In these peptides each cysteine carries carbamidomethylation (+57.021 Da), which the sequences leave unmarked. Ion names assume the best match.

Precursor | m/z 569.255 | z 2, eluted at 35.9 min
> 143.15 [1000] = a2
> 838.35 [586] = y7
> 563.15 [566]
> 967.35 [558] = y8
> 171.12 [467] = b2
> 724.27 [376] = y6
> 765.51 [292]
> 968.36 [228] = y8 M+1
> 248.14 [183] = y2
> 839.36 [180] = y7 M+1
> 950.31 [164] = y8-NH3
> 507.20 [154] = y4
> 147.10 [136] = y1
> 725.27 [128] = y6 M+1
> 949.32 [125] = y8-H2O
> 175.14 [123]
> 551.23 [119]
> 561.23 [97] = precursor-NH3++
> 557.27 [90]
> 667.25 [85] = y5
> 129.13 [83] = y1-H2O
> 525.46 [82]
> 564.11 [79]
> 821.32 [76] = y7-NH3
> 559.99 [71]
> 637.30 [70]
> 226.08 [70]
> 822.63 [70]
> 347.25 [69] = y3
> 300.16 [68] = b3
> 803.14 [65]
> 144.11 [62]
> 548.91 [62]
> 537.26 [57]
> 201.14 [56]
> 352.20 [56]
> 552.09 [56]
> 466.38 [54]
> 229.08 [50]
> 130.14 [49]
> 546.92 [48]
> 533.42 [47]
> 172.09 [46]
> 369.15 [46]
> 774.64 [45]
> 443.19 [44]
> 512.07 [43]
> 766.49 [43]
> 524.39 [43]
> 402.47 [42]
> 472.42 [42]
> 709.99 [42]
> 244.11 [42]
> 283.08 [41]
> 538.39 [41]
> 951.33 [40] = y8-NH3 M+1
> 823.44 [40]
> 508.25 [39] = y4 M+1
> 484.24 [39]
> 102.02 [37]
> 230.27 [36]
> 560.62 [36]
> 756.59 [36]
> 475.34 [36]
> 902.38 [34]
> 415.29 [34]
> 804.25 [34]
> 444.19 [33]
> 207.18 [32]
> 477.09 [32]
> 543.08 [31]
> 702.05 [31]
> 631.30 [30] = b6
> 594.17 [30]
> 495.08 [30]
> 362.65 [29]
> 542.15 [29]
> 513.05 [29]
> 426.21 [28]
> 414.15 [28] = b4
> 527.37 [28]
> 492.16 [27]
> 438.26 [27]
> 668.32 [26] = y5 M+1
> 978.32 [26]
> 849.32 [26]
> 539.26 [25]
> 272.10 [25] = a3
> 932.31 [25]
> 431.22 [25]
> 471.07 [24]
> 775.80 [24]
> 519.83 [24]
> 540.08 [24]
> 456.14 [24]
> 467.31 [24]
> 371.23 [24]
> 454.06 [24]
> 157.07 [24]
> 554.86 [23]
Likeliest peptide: AVENGCCVTK - 99%
Mods: only the fixed ones; Elemental formula: C44H76N14O17S2; Calculated monoisotopic mass: 1136.4954 Da; Intensity explained: 55%; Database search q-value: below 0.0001; Protein match: DNA (cytosine-5)-methyltransferase 3A (Dnmt3a, O88508); Location: 127-136; Organism: Mus musculus; Stretches of unproven order: A1-V2

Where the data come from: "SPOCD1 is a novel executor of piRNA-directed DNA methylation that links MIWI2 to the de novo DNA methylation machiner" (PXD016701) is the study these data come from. Organism of origin: Mus musculus. Experimental condition: material: foetal testis; time: embryonic day 16.5; genotype: Spocd1 HA-tagged (Spocd1HA/+); treatment: benzonase; extract: anti-HA immunoprecipitation. Digested with trypsin. Instrument: Orbitrap Fusion Lumos (fragmentation by HCD). Fragment masses are of low resolution, good to about 0.5 m/z.